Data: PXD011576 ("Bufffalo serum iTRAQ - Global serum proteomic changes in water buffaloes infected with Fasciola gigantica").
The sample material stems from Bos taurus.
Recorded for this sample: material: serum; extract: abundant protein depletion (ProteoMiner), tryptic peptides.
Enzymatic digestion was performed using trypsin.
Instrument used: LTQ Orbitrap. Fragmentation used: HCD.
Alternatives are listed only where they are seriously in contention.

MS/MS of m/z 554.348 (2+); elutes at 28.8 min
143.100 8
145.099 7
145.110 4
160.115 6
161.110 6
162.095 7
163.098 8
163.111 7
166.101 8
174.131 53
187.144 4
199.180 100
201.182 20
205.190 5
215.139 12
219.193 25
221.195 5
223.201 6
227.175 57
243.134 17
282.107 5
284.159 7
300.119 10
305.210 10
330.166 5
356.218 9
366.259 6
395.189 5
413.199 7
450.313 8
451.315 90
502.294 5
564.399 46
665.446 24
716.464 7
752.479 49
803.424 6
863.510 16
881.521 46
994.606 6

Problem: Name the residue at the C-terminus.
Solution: It is lysine (K).

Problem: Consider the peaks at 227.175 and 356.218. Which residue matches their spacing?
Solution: The two peaks differ by 129.043; this matches glutamate (E), residue mass 129.043.

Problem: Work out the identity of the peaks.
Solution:
ion	m/z
a2	199.18
y1	451.32
b2	227.18
y4	752.48
y2	564.40
y5	881.52
y3	665.45
internal LE	243.13
y5-H2O	863.51
internal TL	215.14
cleaved tag	305.21
b3	356.22
y6	994.61
internal LES	330.17
internal TL-CO	187.14

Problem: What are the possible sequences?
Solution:
1. ILESTLK[+304.2054] 0.99

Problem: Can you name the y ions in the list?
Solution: y1, y2, y3, y4, y5 and y6.

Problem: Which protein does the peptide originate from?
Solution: Vitamin D-binding protein (GC, Q3MHN5), residues 363 to 369 (not unique: other genes encoding it, 1).